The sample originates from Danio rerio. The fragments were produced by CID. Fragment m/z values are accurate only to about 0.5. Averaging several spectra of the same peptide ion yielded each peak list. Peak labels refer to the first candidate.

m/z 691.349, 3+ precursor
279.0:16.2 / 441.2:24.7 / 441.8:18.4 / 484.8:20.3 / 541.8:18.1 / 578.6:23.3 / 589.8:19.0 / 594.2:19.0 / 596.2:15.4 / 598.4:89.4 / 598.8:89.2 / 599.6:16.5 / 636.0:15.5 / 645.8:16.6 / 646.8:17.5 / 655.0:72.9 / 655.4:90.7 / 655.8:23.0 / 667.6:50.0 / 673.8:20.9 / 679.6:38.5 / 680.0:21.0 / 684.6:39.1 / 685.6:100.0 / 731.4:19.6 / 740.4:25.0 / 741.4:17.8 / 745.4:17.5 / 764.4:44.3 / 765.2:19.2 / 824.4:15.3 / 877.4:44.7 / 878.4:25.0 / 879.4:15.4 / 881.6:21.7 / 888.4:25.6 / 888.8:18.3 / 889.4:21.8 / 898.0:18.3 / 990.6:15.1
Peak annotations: 881.6 y7; 484.8 y8^2+ +S; 541.8 y9^2+ +N; 598.4 y10^2+ +L; 655.0 y11^2+ +L; 740.4 y13^2+ +GL; 279.0 b2 +DY; 594.2 b5 +EDA; 764.4 b7 +GL; 877.4 b8 +L; 990.6 b9 +L; 596.2 b11^2+ +NS; 636.0 b12-18^2+; 685.6 prec-18^3+; 878.4 b8 M+1
Call: DYEDAGLLLNSPYFSVLR
Estimated probability: 90%
Mods: none | Chemical formula: C95H142N22O30 | Theoretical neutral mass: 2071.0262 Da | Residues the ladder does not order: D1-Y2, E3-A5, G6-L7, P12-R18